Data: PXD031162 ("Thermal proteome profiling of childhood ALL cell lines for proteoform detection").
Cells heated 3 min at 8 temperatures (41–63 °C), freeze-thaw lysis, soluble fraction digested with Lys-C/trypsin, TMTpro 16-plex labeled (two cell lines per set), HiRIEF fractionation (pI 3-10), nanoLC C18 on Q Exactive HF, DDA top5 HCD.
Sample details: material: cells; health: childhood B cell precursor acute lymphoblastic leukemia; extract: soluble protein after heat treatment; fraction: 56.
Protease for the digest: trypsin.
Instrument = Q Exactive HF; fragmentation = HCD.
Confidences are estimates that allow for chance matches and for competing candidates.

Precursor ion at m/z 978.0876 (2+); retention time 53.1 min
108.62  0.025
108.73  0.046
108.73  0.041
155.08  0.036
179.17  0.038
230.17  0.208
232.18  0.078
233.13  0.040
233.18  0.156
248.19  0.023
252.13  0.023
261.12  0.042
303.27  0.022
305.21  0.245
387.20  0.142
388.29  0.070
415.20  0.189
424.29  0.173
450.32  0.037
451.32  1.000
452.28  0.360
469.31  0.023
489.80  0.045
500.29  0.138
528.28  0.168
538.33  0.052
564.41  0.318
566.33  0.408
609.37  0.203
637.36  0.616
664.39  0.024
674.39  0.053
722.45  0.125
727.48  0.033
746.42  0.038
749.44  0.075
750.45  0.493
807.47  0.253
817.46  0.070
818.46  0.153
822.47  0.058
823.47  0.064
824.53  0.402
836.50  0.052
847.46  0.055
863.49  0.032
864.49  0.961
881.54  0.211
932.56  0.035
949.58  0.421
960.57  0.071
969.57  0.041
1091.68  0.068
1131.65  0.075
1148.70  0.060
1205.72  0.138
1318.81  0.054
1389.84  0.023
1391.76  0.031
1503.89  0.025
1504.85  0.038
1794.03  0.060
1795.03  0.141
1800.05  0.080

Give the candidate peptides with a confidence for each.
[+304.2071]-FNALGGLPGPYIK[+304.2071] - high, 99%

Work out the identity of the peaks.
{"451.32": "y1", "564.41": "y2", "824.53": "y4", "881.54": "y5", "489.80": "y6^2+", "1091.68": "y7", "1148.70": "y8", "1205.72": "y9", "1318.81": "y10", "1389.84": "y11", "1503.89": "y12", "452.28": "b1", "566.33": "b2", "637.36": "b3", "750.45": "b4", "807.47": "b5", "864.49": "b6", "1131.65": "b9", "1391.76": "b11", "1504.85": "b12", "847.46": "b6-NH3", "424.29": "a1", "538.33": "a2", "609.37": "a3", "722.45": "a4", "836.50": "a6", "969.57": "prec-NH3^2+", "155.08": "int. PG", "233.13": "int. PY-CO", "252.13": "int. PGP", "261.12": "int. PY", "415.20": "int. PGPY", "528.28": "int. PGPYI", "305.21": "cleaved tag"}

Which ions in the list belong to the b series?
b1, b2, b3, b4, b5, b6, b9, b11 and b12.